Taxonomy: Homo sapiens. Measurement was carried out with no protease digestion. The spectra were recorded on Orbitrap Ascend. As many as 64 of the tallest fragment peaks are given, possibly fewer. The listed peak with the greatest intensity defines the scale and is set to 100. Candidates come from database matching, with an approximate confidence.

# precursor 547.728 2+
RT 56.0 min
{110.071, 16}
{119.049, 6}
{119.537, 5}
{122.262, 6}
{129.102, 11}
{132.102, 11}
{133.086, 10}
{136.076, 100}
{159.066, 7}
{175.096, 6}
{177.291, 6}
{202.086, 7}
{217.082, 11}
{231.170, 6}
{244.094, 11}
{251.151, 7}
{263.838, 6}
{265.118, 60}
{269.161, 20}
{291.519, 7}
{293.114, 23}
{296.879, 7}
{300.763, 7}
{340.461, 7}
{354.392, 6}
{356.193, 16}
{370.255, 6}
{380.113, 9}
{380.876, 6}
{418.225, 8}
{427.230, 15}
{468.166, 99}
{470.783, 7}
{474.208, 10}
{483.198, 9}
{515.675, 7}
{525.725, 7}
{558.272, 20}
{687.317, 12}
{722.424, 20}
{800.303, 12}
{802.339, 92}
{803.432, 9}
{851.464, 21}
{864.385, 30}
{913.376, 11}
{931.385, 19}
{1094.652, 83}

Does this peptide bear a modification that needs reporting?
No, there is none to report.

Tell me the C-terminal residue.
L/I, that is, leucine or isoleucine.

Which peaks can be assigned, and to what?
mz,ion
110.071,H immonium
132.102,y1
136.076,Y immonium
251.151,y2-H2O
265.118,a2
269.161,y2
293.114,b2
356.193,y3
427.230,y4
558.272,y5
687.317,y6
802.339,y7
913.376,y8-H2O
931.385,y8

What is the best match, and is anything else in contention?
YEDEMASHL [0.99]

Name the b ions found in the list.
b2.

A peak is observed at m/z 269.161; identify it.
The peak at m/z 269.161 belongs to y2, i.e. the last 2 residues (HL), charge 1+.